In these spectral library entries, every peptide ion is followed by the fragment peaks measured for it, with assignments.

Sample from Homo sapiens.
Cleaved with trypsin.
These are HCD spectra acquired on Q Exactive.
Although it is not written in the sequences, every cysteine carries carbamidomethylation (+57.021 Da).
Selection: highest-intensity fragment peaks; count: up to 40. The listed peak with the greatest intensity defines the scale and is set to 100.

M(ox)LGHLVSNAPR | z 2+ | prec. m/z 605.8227
- (102.055 : 27)
- (110.072 : 66) "imm. H"
- (113.583 : 16)
- (129.066 : 25)
- (129.102 : 64)
- (130.087 : 20)
- (136.075 : 19)
- (147.113 : 63)
- (155.081 : 25)
- (167.092 : 33)
- (173.092 : 71)
- (175.118 : 22) "y1+"
- (178.060 : 23)
- (195.088 : 100)
- (201.087 : 60)
- (221.695 : 17)
- (233.132 : 36) "a2+"
- (255.144 : 27) "y2-NH3+"
- (277.089 : 20)
- (323.147 : 30)
- (334.165 : 22)
- (345.772 : 21)
- (408.180 : 18)
- (421.637 : 19)
- (432.807 : 17)
- (475.760 : 30) "y9++"
- (510.273 : 25)
- (523.430 : 18)
- (544.282 : 44) "y5+"
- (573.820 : 23) "precursor-CH4SO++"
- (643.351 : 51) "y6+"
- (655.452 : 20)
- (756.434 : 72) "y7+"
- (818.413 : 30)
- (889.447 : 42)
- (893.489 : 22) "y8+"
- (950.512 : 30) "y9+"
- (952.392 : 22)
- (1017.484 : 38)
- (1119.202 : 24)
Estimated confidence: secure

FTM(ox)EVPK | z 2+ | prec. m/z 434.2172
- (103.054 : 5)
- (110.071 : 2)
- (120.080 : 100) "imm. F"
- (129.102 : 11) "y1-H2O+"
- (130.086 : 4) "y1-NH3+"
- (136.075 : 3)
- (147.112 : 10) "y1+"
- (150.054 : 2)
- (167.081 : 2)
- (175.118 : 2)
- (176.106 : 21)
- (185.091 : 2)
- (186.090 : 2)
- (201.122 : 2)
- (214.052 : 3)
- (221.127 : 15) "a2+"
- (226.154 : 8) "y2-H2O+"
- (244.164 : 47) "y2+"
- (249.089 : 7) "internal TM(ox)"
- (249.122 : 3) "b2+"
- (259.074 : 2) "internal M(ox)E-H2O"
- (277.084 : 7) "internal M(ox)E"
- (278.158 : 2)
- (314.134 : 2)
- (328.682 : 1) "y6-CH4SO++"
- (343.233 : 4) "y3+"
- (360.680 : 4) "y6++"
- (376.151 : 6) "internal M(ox)EV"
- (378.131 : 8) "internal TM(ox)E"
- (388.116 : 2)
- (449.207 : 2)
- (459.190 : 2)
- (472.273 : 3) "y4+"
- (477.198 : 4) "internal TM(ox)EV"
- (507.185 : 2) "b4-H2O+"
- (525.200 : 3) "b4+"
- (555.311 : 4) "y5-CH4SO+"
- (619.309 : 8) "y5+"
- (656.358 : 5) "y6-CH4SO+"
- (720.354 : 9) "y6+"
Estimated confidence: secure

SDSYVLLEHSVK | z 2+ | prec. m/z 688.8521
- (101.071 : 31)
- (110.071 : 68) "imm. H"
- (116.440 : 11)
- (120.081 : 71)
- (124.666 : 12)
- (129.102 : 53) "y1-H2O+"
- (130.086 : 39) "y1-NH3+"
- (131.081 : 14)
- (136.075 : 92) "imm. Y"
- (147.112 : 54) "y1+"
- (157.060 : 16)
- (164.117 : 16)
- (173.128 : 45)
- (175.071 : 25) "a2+"
- (175.118 : 24)
- (195.074 : 12)
- (199.179 : 15)
- (201.123 : 63)
- (203.066 : 70) "b2+"
- (209.139 : 39)
- (223.107 : 59) "internal SY-CO"
- (225.099 : 14) "internal HS"
- (237.133 : 31)
- (244.163 : 14)
- (247.111 : 18)
- (251.101 : 31) "internal SY"
- (267.108 : 15) "internal EH"
- (272.086 : 37) "b3-H2O+"
- (290.098 : 75) "b3+"
- (407.153 : 30)
- (425.165 : 16)
- (435.148 : 24) "b4-H2O+"
- (470.270 : 45) "y4+"
- (580.303 : 17)
- (599.309 : 22) "y5+"
- (657.398 : 17)
- (712.396 : 38) "y6+"
- (825.474 : 100) "y7+"
- (924.546 : 63) "y8+"
- (1139.487 : 37)
Estimated confidence: probable